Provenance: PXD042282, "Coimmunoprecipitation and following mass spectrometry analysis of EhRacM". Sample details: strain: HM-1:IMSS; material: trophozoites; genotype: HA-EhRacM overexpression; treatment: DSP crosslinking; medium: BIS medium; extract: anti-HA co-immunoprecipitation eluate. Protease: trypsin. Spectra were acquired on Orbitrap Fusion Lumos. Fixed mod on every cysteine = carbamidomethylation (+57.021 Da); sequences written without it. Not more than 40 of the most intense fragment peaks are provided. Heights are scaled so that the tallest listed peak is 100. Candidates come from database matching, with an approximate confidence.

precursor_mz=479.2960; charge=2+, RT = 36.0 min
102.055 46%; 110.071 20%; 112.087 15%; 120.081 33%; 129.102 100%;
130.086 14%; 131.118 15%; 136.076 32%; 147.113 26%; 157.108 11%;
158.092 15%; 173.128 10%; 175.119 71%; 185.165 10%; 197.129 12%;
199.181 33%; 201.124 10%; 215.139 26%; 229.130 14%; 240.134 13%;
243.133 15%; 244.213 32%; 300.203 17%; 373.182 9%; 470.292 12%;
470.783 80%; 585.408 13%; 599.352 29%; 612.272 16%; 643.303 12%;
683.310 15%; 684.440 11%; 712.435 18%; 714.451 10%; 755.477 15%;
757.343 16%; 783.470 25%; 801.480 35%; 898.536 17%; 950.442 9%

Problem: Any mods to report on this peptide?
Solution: No, none to report.

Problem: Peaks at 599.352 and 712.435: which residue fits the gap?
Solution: Observed 113.083, residue mass 113.084, matched to leucine or isoleucine (L/I).

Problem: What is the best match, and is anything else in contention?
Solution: RSEILIAR
Confidence: 99%

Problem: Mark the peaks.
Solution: imm. E 102.055, imm. R-NH3 112.087, y1-H2O 157.108, y1-NH3 158.092, y1 175.119, y2-NH3 229.130, b3 373.182, parent-H2O(2+) 470.292, parent-NH3(2+) 470.783, y5 585.408, b5 599.352, a6 684.440, b6 712.435, y6 714.451, a7 755.477, b7 783.470, y7 801.480

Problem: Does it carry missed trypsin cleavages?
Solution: It contains 1, located after R1.

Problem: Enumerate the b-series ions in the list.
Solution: b3, b5, b6 and b7.